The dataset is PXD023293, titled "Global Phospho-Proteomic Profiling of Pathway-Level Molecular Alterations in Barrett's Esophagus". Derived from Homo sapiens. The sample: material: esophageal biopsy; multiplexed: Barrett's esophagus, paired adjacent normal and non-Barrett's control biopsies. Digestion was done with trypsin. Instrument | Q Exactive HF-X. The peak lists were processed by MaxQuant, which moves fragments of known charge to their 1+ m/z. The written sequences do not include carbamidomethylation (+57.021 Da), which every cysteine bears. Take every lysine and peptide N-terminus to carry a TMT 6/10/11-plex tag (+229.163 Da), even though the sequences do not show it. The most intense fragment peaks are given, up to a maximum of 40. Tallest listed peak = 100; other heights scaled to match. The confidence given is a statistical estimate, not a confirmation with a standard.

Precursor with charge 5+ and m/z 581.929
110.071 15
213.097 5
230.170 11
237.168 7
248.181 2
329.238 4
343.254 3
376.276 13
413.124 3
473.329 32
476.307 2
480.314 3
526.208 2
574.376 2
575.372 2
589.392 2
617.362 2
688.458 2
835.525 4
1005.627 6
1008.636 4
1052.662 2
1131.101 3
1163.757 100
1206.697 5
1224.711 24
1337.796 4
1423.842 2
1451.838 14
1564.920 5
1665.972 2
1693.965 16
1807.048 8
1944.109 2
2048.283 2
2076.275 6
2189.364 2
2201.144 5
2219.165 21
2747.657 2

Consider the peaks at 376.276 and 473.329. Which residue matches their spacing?
The match is proline (P): gap 97.053, residue mass 97.053.

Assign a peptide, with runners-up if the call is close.
LHTNKGDLNLELHCDLTPK
Assignment confidence: high, 99%

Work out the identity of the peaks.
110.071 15 immonium H
213.097 5 unknown
230.170 11 intact tag
237.168 7 y2^2
248.181 2 unknown
329.238 4 unknown
343.254 3 b1
376.276 13 y1
413.124 3 int(HCD)
473.329 32 y2
476.307 2 unknown
480.314 3 b2
526.208 2 int(LHCD)
574.376 2 y3
575.372 2 unknown
589.392 2 unknown
617.362 2 unknown
688.458 2 unknown
835.525 4 unknown
1005.627 6 unknown
1008.636 4 unknown
1052.662 2 b5
1131.101 3 unknown
1163.757 100 unknown
1206.697 5 b7-18
1224.711 24 b7
1337.796 4 b8
1423.842 2 a9
1451.838 14 b9
1564.920 5 b10
1665.972 2 a11
1693.965 16 b11
1807.048 8 b12
1944.109 2 b13
2048.283 2 unknown
2076.275 6 unknown
2189.364 2 unknown
2201.144 5 b15-18
2219.165 21 b15
2747.657 2 unknown

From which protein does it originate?
RING-type E3 ubiquitin-protein ligase PPIL2 (PPIL2, Q13356), residues 284 to 302.

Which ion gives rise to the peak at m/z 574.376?
The signal at m/z 574.376 is annotated y3: the last 3 residues (TPK), charge 1+.